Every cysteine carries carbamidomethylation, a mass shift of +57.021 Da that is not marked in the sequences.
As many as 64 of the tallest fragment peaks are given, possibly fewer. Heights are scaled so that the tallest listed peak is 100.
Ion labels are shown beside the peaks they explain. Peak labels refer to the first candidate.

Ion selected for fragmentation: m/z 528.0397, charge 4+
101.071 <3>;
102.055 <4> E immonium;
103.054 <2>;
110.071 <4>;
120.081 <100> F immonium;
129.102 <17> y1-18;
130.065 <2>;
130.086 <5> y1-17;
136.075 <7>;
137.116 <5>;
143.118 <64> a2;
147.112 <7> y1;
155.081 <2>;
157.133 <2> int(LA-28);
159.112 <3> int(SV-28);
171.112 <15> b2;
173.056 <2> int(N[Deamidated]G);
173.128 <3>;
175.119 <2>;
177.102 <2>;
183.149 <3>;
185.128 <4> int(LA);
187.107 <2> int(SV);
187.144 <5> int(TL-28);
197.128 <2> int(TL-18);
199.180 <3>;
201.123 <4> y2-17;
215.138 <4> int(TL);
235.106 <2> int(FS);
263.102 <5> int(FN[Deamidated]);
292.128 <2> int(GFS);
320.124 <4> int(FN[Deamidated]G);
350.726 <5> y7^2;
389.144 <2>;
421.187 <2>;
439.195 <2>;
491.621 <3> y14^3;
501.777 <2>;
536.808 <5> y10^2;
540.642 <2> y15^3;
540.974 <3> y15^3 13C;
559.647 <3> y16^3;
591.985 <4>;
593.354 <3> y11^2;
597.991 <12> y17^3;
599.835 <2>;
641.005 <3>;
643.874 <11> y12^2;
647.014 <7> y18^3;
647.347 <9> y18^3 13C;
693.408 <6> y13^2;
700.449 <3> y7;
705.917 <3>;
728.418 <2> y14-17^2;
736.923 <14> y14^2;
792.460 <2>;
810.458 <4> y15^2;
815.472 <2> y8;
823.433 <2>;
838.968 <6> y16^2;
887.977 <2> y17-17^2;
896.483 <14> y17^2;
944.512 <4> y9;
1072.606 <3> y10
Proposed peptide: GIFN[Deamidated]GFSVTLKEDGVRGLAK (99%)
Theoretical neutral mass: 2108.1266 Da | Precursor error: +1.5 ppm | Protein: Solute carrier family 25 member 3 (SLC25A3, Q00325) | Protein positions: 102-121 | Taxon: Homo sapiens | Precursor neutral mass: 2108.130 Da | Residues whose order the peaks leave open: G1-I2, G14-A19

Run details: The sample was sourced from Homo sapiens. FFPE tissue protein extraction, Super-SILAC heavy reference spike-in, FASP digestion, strong anion exchange (SAX) fractionation into six fractions, LC-MS/MS on Q Exactive. Recorded for this sample: material: prostate tissue (FFPE radical prostatectomy); extract: whole cell protein extract, SAX fractionated; method: Super-SILAC spike-in reference, Q Exactive. Digestion of the proteins employed trypsin. MS2 fragmentation method: HCD.